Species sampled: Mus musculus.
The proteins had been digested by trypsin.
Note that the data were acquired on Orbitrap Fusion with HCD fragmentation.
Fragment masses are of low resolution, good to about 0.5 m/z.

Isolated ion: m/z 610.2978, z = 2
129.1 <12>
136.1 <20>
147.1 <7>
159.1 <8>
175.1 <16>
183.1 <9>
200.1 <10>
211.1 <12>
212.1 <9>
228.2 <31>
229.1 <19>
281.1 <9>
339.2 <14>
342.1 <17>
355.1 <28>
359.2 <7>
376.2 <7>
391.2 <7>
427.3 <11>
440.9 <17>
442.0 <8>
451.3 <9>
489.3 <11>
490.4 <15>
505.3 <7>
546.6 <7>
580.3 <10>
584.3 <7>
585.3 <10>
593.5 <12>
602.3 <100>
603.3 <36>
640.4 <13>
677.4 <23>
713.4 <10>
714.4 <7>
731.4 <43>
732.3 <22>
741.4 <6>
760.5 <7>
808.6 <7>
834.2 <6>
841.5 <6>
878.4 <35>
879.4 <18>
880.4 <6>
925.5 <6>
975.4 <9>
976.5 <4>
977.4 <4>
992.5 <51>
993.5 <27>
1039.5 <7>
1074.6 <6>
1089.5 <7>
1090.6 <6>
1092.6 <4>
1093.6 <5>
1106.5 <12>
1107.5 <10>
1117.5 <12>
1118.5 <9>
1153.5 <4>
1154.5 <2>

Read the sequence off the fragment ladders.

Precursor m/z = 610.2978, charge = 2+, neutral mass = 1218.581 Da.

y ladder as read from the C-terminus, with water plus a proton (19.018) as the base:
y1 175.1: +156.1 = R
y3 391.2: +216.1 = a gap that fits C + L/I, or D + T, or E + S (order open)
y4 505.3: +114.1 = N
y5 602.3: +97.0 = P
y6 731.4: +129.1 = E
y7 878.4: +147.0 = F
y8 992.5: +114.1 = N
y9 1106.5: +114.0 = N
Gap between the last y ion and the whole peptide (MH+): 113.1 = L/I

b series, reading in from the N-terminus, initial value a proton (1.007):
b2 228.2: +227.2 = a gap that fits A + R, or K/Q + V, or L/I + N (order open)
b3 342.1: +113.9 = N
b4 489.3: +147.2 = F

Together the steps give LNNFEPN[216.1 Da]R, with each open stretch written as its mass. L = Leu or Ile.

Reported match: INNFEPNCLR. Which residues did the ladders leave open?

Gap 216.1 -> CL (216.093)
Whole peptide: calculated 1218.582 Da, measured 1218.581.

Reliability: very high, 99%
Ion assignments:
| m/z | ion |
|---|---|
| 175.1 | y1 |
| 200.1 | a2 |
| 211.1 | b2-NH3 |
| 228.2 | b2 |
| 342.1 | b3 |
| 391.2 | y3 |
| 489.3 | b4 |
| 505.3 | y4 |
| 584.3 | y5-H2O |
| 585.3 | y5-NH3 |
| 602.3 | y5 |
| 603.3 | y5 13C |
| 713.4 | y6-H2O |
| 731.4 | y6 |
| 732.3 | y6 13C |
| 878.4 | y7 |
| 879.4 | y7 13C |
| 975.4 | y8-NH3 |
| 976.5 | y8-NH3 13C |
| 992.5 | y8 |
| 993.5 | y8 13C |
| 1089.5 | y9-NH3 |
| 1090.6 | y9-NH3 13C |
| 1106.5 | y9 |
| 1107.5 | y9 13C |